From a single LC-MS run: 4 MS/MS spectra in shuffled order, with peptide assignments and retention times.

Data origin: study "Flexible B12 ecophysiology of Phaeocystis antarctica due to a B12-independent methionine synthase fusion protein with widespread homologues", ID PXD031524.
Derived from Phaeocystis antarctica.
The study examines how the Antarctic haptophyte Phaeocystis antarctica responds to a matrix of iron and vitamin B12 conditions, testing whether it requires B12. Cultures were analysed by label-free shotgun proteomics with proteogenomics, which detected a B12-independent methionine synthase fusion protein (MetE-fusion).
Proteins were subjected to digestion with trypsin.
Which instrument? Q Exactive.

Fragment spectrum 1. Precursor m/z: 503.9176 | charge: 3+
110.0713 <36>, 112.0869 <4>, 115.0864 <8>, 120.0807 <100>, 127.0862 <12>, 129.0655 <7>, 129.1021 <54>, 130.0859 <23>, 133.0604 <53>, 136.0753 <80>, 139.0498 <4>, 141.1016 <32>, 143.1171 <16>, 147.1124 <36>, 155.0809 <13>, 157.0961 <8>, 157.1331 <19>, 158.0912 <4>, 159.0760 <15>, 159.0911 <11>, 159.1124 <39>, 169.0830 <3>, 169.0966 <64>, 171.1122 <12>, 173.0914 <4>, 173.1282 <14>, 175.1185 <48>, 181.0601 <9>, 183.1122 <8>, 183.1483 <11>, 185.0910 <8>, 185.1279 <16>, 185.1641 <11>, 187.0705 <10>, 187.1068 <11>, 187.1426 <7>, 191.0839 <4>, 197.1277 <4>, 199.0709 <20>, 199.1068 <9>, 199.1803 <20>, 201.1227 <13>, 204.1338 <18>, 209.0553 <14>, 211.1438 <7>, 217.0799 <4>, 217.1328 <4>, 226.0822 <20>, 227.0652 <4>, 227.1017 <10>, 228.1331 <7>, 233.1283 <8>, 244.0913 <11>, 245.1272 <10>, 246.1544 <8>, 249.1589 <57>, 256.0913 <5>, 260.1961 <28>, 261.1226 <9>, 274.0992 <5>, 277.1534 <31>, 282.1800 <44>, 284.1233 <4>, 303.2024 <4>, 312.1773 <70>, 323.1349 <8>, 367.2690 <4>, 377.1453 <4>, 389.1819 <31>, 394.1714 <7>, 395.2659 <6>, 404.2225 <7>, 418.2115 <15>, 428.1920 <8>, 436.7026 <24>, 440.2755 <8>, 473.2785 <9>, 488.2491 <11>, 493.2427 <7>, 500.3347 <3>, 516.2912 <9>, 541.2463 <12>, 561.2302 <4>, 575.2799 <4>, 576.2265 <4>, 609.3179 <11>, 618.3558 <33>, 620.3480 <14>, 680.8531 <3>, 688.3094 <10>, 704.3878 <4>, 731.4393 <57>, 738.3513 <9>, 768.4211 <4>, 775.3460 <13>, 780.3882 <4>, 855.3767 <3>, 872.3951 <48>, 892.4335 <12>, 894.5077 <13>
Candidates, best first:
  ENPAIIPSFNDHR [0.99]
Fragment assignments:
120.0807 → imm(F)
312.1773 → y2
175.1185 → y1
872.3951 → y7
282.1800 → internal PAI
110.0713 → imm(H)
436.7026 → y7++
226.0822 → b2-H2O
775.3460 → y6
541.2463 → y4
244.0913 → b2
688.3094 → y5
428.1920 → y7-NH3++
323.1349 → b3-H2O
394.1714 → b4-H2O
493.2427 → y8++
395.2659 → internal PAII
158.0912 → y1-NH3
112.0869 → imm(R-NH3)
377.1453 → internal FND
227.0652 → b2-NH3
561.2302 → internal PSFND
855.3767 → y7-NH3
RT (min): 51.1

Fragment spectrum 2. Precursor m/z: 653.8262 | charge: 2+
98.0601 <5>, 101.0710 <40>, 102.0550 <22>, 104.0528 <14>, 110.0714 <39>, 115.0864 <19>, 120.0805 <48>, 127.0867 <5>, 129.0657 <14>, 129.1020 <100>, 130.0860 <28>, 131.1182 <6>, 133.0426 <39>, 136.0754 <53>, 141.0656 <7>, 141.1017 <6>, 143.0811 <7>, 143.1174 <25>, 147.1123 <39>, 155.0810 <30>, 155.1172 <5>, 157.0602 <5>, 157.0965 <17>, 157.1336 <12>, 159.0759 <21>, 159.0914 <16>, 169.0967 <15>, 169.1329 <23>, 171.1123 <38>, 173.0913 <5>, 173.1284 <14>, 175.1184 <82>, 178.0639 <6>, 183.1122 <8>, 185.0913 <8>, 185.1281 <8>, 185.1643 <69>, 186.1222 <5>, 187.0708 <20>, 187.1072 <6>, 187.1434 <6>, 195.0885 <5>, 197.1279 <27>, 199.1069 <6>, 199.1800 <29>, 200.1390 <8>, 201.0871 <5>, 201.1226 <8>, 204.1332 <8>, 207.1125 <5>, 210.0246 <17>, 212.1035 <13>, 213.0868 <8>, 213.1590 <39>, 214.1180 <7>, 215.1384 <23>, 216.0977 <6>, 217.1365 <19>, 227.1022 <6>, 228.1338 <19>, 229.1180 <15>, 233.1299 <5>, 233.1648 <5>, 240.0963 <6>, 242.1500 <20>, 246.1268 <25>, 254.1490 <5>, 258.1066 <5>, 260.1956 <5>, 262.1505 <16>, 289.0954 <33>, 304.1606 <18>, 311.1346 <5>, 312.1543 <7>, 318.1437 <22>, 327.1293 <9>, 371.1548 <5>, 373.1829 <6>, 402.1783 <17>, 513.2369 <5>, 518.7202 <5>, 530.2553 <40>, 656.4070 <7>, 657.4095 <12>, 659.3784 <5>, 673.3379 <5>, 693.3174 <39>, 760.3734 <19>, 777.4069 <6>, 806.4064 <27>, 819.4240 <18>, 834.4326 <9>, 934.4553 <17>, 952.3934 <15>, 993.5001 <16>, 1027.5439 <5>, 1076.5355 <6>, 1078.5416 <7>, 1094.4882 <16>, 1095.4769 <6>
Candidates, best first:
  VLC(cam)QIYPEER [0.99]
Fragment assignments:
175.1184 → y1
185.1643 → a2
136.0754 → imm(Y)
101.0710 → imm(Q)
530.2553 → y4
133.0426 → imm(C(cam))
693.3174 → y5
213.1590 → b2
806.4064 → y6
102.0550 → imm(E)
760.3734 → b6-NH3
304.1606 → y2
934.4553 → y7
402.1783 → internal LC(cam)Q
1094.4882 → y8
RT (min): 40.9

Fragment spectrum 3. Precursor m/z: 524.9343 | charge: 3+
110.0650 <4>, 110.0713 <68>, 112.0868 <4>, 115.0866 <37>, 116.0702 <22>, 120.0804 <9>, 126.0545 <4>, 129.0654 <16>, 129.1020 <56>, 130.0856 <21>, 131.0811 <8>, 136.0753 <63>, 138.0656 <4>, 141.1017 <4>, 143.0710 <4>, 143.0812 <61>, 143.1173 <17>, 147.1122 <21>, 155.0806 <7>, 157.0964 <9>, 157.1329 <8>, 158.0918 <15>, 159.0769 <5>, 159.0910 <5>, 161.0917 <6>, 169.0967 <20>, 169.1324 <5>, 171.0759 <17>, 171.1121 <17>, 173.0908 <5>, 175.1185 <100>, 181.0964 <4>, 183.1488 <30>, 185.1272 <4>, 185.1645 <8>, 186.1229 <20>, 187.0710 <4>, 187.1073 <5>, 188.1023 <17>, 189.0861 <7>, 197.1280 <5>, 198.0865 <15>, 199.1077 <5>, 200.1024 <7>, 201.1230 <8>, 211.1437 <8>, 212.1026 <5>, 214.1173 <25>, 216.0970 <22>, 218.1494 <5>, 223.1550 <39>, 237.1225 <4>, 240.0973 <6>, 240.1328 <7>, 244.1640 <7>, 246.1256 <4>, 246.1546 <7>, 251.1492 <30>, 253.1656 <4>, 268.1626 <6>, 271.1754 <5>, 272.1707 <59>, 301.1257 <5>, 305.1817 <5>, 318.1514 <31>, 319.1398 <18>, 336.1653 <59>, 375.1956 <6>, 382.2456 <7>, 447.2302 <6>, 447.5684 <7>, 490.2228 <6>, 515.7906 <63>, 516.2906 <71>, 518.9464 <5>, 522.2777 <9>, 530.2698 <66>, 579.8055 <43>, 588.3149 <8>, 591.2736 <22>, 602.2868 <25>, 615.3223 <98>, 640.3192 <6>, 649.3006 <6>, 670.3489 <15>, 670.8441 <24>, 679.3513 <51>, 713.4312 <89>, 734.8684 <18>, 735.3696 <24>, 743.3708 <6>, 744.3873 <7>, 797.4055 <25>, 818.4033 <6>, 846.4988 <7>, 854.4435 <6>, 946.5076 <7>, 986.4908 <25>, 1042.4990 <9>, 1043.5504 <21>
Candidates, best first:
  NTQAVGMIRPGSGER [0.99]
Fragment assignments:
175.1185 → y1
615.3223 → y12++
530.2698 → y10++
679.3513 → y13++
579.8055 → y11++
602.2868 → y6
670.8441 → y13-NH3++
216.0970 → b2
188.1023 → a2
670.3489 → y13-H2O++
198.0865 → b2-H2O
158.0918 → y1-NH3
1042.4990 → y10-NH3
854.4435 → y8-NH3
181.0964 → y3++
112.0868 → imm(R-NH3)
Further peaks fit a co-eluting peptide: STPLGKPAGAVTDEAR/3 at m/z 523.95, with b2 189.0861, y2 246.1546, y3 375.1956, y4 490.2228, y5 591.2736, y10 986.4908
RT (min): 28.2

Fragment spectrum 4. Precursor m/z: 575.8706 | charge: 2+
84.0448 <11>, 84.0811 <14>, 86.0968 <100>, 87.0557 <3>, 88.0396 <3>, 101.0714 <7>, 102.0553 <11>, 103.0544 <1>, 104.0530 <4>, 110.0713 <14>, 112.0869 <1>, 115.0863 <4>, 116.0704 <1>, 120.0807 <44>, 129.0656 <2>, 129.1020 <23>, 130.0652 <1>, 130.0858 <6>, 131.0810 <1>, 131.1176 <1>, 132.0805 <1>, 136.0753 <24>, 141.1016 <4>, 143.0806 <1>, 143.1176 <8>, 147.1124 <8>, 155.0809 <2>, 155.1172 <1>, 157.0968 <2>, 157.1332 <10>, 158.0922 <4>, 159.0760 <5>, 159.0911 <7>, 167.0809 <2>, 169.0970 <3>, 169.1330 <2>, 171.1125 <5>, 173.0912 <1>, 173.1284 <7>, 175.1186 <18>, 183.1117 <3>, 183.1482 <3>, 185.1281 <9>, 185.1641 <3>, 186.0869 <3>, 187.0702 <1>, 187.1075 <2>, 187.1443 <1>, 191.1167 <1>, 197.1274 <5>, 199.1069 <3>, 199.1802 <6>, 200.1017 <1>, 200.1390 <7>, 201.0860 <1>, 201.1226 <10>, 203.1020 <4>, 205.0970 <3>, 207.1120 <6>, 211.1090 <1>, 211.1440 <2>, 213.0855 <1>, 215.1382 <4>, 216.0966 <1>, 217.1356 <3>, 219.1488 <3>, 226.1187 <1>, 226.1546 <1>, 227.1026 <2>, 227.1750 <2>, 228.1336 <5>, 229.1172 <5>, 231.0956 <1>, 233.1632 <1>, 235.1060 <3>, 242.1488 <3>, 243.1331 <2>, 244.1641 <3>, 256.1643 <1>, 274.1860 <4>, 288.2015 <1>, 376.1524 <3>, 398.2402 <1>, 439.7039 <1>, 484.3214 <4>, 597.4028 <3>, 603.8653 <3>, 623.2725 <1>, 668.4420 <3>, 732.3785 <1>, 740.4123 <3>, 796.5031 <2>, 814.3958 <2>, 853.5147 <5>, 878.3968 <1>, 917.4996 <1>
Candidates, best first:
  LALGQALPVIR [0.99]
Fragment assignments:
86.0968 → imm(L/I)
175.1186 → y1
84.0448 → imm(Q-NH3)
157.1332 → a2
185.1281 → b2
101.0714 → imm(Q)
853.5147 → y8
484.3214 → y4
158.0922 → y1-NH3
668.4420 → y6
242.1488 → internal ALG
597.4028 → y5
796.5031 → y7
288.2015 → y2
112.0869 → imm(R-NH3)
RT (min): 73.2